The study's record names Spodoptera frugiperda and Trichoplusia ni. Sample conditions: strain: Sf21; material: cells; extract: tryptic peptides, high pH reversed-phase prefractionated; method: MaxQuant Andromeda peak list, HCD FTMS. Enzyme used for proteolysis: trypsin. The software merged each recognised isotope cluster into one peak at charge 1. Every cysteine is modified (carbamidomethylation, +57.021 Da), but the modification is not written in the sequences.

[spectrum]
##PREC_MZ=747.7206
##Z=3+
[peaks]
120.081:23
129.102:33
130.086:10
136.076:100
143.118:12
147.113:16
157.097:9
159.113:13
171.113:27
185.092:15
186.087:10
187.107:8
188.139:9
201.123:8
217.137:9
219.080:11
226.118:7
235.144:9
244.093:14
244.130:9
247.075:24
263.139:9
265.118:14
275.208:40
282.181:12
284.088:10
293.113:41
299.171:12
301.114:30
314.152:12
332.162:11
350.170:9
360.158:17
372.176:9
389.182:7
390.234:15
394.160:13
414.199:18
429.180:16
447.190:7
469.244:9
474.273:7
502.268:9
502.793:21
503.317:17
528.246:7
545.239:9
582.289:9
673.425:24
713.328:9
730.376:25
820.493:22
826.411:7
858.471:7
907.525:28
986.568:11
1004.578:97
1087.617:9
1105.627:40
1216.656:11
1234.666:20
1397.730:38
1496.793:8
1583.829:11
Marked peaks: y1 147.113, y2 275.208, y3 390.234, y4 503.317, y6 673.425, y7 820.493, y8 907.525, y9 1004.578, y9^2 502.793, y10 1105.627, y11 1234.666, y12 1397.730, y13 1496.793, y14 1583.829, b2 171.113, b3 299.171, b4 414.199, b5 545.239, y1-H2O 129.102, y1-NH3 130.086, y3-NH3^2 187.107, y9-H2O 986.568, y10-H2O 1087.617, y11-H2O 1216.656, b8-H2O 826.411, a2 143.118, int(PS-CO) 157.097, int(PS) 185.092, int(GQ) 186.087, int(LS) 201.123, int(DM-CO) 219.080, int(VY-CO) 235.144, int(QD) 244.093, int(DK) 244.130, int(DM) 247.075, int(VY) 263.139, int(YE-CO) 265.118, int(YE) 293.113, int(GQD) 301.114, int(MLS-H2O) 314.152, int(MLS) 332.162, int(SVY) 350.170, int(DML) 360.158, int(PSFG) 389.182, int(YET) 394.160, int(DMLS) 447.190, int(PSFGL) 502.268, imm. F 120.081, imm. Y 136.076
Top candidate: LGQDMLSVYETPSFGLLDKK (near certain)
Mods: none | Formula: C101H161N23O32S | Calculated monoisotopic mass: 2240.1399 Da | Cleavages seen: 17 of 19 | Protein: Eukaryotic translation initiation factor 3 subunit B (LOC118264488, A0A2H1VIP1) | Precursor neutral mass: 2240.140 Da